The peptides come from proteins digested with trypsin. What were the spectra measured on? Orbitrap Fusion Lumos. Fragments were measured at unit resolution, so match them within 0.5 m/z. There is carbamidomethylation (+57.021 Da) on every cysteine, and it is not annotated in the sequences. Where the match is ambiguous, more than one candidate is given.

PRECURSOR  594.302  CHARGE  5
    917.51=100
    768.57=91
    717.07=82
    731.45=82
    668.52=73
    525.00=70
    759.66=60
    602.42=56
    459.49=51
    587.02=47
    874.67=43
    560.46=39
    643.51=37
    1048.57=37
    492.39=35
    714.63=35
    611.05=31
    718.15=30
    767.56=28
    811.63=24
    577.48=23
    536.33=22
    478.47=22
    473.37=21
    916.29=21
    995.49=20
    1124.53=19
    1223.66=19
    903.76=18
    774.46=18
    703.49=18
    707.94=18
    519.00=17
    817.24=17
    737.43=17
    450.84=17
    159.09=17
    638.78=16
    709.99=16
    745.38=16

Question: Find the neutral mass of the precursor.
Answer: It comes to 2966.474 Da, via (m/z − 1.00728) × 5.

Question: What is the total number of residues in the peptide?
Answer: 25 residues in total.

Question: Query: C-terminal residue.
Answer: Arginine, R.

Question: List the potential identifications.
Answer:
#1 LWVHIADVTHYVTPDTAMWEEAVKR	99%

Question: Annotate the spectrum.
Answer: y4 473.37, y5 602.42, y6 731.45, y7 917.51, y7^2+ 459.49, y8 1048.57, y8^2+ 525.00, y9^2+ 560.46, y10^2+ 611.05, y12^2+ 717.07, y12^3+ 478.47, y13^2+ 767.56, y19^2+ 1124.53, y21^3+ 811.63, b4 536.33, b10^2+ 587.02, b13^2+ 768.57, b15^2+ 874.67, y12-18^2+ 707.94, b13-18^2+ 759.66, b16-18^2+ 916.29, b11^2+ or y11^2+ 668.52, y14^2+ or b14^2+ 817.24, W immonium 159.09

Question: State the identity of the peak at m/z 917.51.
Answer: The signal at m/z 917.51 is annotated y7: the last 7 residues (WEEAVKR), charge 1+.

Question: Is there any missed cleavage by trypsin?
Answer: Count: 1. Location: after K24.

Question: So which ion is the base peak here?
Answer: The identity of the m/z 917.51 peak is y7: the last 7 residues (WEEAVKR), charge 1+.